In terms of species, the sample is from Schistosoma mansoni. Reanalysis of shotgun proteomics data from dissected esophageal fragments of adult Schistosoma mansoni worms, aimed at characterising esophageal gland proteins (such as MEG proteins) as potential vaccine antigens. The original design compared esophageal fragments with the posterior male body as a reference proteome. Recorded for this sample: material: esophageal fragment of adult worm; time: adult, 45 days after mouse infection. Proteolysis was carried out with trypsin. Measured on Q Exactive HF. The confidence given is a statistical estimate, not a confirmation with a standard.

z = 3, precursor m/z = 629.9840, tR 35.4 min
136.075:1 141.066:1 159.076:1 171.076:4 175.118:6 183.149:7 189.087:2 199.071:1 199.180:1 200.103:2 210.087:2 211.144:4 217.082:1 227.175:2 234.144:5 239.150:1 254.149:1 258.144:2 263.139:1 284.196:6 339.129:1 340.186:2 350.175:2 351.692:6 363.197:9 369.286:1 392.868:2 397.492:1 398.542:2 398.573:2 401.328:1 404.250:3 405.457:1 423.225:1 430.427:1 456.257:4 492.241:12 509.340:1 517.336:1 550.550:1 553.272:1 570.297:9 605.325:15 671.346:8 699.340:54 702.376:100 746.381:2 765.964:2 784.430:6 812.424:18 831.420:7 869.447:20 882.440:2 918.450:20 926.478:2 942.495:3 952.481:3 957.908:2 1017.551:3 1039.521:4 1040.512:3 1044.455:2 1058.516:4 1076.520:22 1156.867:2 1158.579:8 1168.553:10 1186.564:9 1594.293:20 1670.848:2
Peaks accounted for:
175.118	y1
363.197	y3
492.241	y4
605.325	y5
702.376	y6
351.692	y6^2
831.420	y7
918.450	y8
1076.520	y10
456.257	b4
570.297	b5
699.340	b6
350.175	b6^2
812.424	b7
869.447	b8
1186.564	b11
1058.516	y10-H2O
239.150	b2-NH3
553.272	b5-NH3
952.481	b9-H2O
1039.521	b10-H2O
1168.553	b11-H2O
671.346	a6
784.430	a7
1158.579	a11
141.066	internal GT-H2O
159.076	internal GT
171.076	internal TS-H2O
183.149	internal PL-CO
189.087	internal TS
199.071	internal SE-H2O
211.144	internal PL
217.082	internal SE
340.186	internal EPL
Peptide call: VRAENELGTSEPLETSR, probability 0.99
Modifications: none; Molecular formula: C77H130N24O31; Theoretical neutral mass: 1886.9334 Da; Share of listed intensity explained: 80%; Bonds covered: 12 of 16; Precursor neutral mass: 1886.930 Da